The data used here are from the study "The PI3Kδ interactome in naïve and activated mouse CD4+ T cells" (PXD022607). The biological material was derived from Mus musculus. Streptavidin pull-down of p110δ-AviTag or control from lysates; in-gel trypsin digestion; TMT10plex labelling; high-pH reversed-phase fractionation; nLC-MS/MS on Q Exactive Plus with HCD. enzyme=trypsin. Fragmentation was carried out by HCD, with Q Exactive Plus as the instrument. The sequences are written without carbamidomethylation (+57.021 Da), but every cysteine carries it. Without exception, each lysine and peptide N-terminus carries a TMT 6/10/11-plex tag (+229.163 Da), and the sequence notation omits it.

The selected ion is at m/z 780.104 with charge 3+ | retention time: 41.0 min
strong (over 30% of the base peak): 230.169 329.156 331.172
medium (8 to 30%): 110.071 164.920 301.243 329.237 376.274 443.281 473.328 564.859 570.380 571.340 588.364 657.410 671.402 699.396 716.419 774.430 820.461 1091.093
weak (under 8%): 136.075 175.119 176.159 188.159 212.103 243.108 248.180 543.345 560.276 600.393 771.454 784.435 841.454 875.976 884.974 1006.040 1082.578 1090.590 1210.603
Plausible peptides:
1. VNQQPNANDKNSPPK (prob. 0.99)
Molecular formula: C92[13C]12H171N26[15N]3O31; Theoretical neutral mass: 2337.3009 Da; Cleavages seen: 10 of 14; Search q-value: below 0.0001; Protein match: Ubiquitin carboxyl-terminal hydrolase 14 (Usp14, Q9JMA1); Location: 382-396; Observed mass: 2337.290 Da; Stretches of unproven order: P5-D9
Fragment assignments: 376.27: y1, 473.33: y2, 570.38: y3, 657.41: y4, 771.45: y5, 564.86: y6 2+, 820.46: y11 2+, 329.24: b1, 443.28: b2, 571.34: b3, 699.40: b4, 1210.60: b9, 784.44: b10 2+, 841.45: b11 2+, 884.97: b12 2+, 301.24: a1, 543.35: a3, 671.40: a4, 774.43: parent-NH3 3+, 212.10: int. PN, 243.11: int. NQ, 230.17: whole tag